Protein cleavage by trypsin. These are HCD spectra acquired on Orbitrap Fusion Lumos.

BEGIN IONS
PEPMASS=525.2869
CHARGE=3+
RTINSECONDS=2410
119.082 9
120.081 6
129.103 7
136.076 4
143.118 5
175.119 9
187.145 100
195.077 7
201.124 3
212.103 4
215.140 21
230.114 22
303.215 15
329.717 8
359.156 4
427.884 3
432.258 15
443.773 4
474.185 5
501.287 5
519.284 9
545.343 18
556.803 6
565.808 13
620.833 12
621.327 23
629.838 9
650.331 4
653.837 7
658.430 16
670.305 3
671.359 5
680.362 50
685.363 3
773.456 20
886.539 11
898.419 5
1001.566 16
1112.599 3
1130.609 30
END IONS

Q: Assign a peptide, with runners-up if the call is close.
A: TLTQEDLDLLEKR, 99%

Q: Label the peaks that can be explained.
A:
175.119 → y1
187.145 → a2
212.103 → int TQ-H2O
215.140 → b2
230.114 → int TQ
303.215 → y2
329.717 → y5²⁺
359.156 → int TQE
432.258 → y3
443.773 → y7²⁺
474.185 → int TQED
501.287 → y8²⁺
519.284 → precursor-H2O³⁺
545.343 → y4
556.803 → y9-H2O²⁺
565.808 → y9²⁺
620.833 → y10-H2O²⁺
621.327 → y10-NH3²⁺
629.838 → y10²⁺
658.430 → y5
670.305 → b6-H2O
671.359 → y11-H2O²⁺
680.362 → y11²⁺
773.456 → y6
886.539 → y7
898.419 → b8-H2O
1001.566 → y8
1112.599 → y9-H2O
1130.609 → y9

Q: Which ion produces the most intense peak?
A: m/z 187.145 is identified as a2, representing the first 2 residues (TL), charge 1+, minus CO.

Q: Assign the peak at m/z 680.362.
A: m/z 680.362 is assigned as y11²⁺, that is, the last 11 residues (TQEDLDLLEKR), charge 2+.

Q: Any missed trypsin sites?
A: 1, namely after K12.